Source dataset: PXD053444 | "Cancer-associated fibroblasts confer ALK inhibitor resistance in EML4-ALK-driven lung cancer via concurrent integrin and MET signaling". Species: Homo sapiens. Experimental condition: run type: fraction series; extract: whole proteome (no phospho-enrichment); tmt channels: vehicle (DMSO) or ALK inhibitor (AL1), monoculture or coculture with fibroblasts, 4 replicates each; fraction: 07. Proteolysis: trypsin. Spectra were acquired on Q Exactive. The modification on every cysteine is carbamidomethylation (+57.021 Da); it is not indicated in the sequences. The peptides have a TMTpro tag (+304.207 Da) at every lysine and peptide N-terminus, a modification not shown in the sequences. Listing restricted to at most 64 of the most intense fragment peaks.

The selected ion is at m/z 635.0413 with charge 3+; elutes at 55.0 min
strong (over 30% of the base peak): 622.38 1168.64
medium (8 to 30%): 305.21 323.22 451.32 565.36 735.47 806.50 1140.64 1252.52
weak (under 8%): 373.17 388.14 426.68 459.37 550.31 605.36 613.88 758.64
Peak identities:
- y1, 451.32
- y2, 565.36
- y3, 622.38
- y4, 735.47
- y5, 806.50
- b8, 1168.64
- y3-NH3, 605.36
- a8, 1140.64
- cleaved tag, 305.21
Leading candidate: RSSIMAFAIGNK
Confidence: probable, 90%
PTMs: only the fixed ones | Theoretical neutral mass: 1902.1006 Da | Error: +0.8 ppm | Cleavages seen: 5 of 11 | Protein match: Collagen alpha-3(VI) chain (COL6A3, P12111) | Protein positions: 574-585